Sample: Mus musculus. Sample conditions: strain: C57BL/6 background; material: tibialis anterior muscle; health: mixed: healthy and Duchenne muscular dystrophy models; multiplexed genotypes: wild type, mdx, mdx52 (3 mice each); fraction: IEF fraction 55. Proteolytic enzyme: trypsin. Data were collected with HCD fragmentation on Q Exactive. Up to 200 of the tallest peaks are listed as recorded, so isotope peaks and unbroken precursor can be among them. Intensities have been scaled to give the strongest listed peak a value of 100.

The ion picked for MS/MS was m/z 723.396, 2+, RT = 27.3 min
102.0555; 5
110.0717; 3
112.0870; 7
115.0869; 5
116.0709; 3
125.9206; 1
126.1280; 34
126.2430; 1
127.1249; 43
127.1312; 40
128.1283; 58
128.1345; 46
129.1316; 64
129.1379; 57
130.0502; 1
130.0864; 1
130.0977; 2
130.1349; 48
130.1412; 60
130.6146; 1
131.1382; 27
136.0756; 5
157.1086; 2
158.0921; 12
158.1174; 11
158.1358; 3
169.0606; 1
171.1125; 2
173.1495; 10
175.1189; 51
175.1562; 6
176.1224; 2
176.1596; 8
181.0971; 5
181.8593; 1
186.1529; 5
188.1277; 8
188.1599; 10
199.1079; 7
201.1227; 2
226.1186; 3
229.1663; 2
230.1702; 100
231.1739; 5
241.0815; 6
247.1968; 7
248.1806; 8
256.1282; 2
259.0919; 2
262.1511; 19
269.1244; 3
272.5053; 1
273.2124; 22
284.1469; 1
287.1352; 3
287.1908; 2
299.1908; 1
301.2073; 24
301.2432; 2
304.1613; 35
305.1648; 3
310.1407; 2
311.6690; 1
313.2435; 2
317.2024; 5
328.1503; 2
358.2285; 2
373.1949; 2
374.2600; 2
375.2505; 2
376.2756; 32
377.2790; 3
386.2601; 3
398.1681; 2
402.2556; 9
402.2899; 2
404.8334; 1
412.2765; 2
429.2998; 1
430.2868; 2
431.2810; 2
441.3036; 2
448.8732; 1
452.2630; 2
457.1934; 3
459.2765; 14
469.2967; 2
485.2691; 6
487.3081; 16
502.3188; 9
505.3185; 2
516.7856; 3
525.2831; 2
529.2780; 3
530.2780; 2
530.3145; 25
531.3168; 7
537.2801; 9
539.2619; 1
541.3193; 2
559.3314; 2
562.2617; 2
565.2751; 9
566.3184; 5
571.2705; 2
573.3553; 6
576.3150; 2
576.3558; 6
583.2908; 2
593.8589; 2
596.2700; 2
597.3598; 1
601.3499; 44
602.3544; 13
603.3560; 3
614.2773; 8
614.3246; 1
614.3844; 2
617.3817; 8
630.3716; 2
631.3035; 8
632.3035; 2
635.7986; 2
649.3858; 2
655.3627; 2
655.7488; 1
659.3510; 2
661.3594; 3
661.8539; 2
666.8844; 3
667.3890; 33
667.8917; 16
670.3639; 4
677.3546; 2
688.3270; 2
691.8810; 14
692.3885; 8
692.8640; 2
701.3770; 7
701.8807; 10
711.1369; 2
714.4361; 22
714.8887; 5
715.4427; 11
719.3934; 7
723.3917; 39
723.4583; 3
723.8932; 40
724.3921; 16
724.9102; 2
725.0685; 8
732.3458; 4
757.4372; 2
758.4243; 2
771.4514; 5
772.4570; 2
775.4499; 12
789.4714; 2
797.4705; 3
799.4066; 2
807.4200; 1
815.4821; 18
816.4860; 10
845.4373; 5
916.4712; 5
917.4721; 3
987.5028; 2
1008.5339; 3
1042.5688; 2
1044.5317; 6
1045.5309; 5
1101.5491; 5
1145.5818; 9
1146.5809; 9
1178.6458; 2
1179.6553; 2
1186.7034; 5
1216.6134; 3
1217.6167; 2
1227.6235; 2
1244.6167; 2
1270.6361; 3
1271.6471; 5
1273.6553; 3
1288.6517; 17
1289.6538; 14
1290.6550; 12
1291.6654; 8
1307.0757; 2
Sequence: [TMT6plex]-ATGAALTPTEER
Confidence: 0.99
Matched intensity: 65%
Bonds covered: 9 of 11
From protein: Unconventional myosin-IXb (Myo9b, Q9QY06)
Position in protein: 1311-1322
Residues the ladder does not order: P8-E10
What each peak is: 230.1702 is tag ion | 129.1316 is reporter | 130.1412 is reporter | 128.1283 is reporter | 129.1379 is reporter | 175.1189 is y1 | 130.1349 is reporter | 128.1345 is reporter | 601.3499 is b5 | 127.1249 is reporter | 723.8932 is precursor^2+ iso1 | 127.1312 is reporter | 723.3917 is precursor^2+ | 304.1613 is y2 | 126.1280 is reporter | 131.1382 is reporter | 530.3145 is b4 | 301.2073 is b1 | 714.4361 is b6 | 273.2124 is a1 | 815.4821 is b7 | 724.3921 is precursor^2+ iso2 | 459.2765 is b3 | 602.3544 is b5 iso1 | 158.0921 is y1-NH3 | 715.4427 is b6 iso1 | 816.4860 is b7 iso1 | 402.2556 is b2 | 1145.5818 is y11 | 1146.5809 is y11 iso1 | 502.3188 is a4 | 614.2773 is y5-NH3 | 631.3035 is y5 | 531.3168 is b4 iso1 | 112.0870 is imm(R-NH3) | 573.3553 is a5 | 1044.5317 is y10 | 845.4373 is y7 | 231.1739 is tag ion iso1 | 102.0555 is imm(E) | 916.4712 is y8 | 1045.5309 is y10 iso1 | 732.3458 is y6 | 603.3560 is b5 iso2 | 305.1648 is y2 iso1 | 287.1352 is y2-NH3 | 797.4705 is b7-H2O | 457.1934 is int. PTEE | 917.4721 is y8 iso1 | 632.3035 is y5 iso1 | 374.2600 is a2 | 310.1407 is int. PTE-H2O | 431.2810 is a3 | 328.1503 is int. PTE | 987.5028 is y9 | 176.1224 is y1 iso1 | 157.1086 is y1-H2O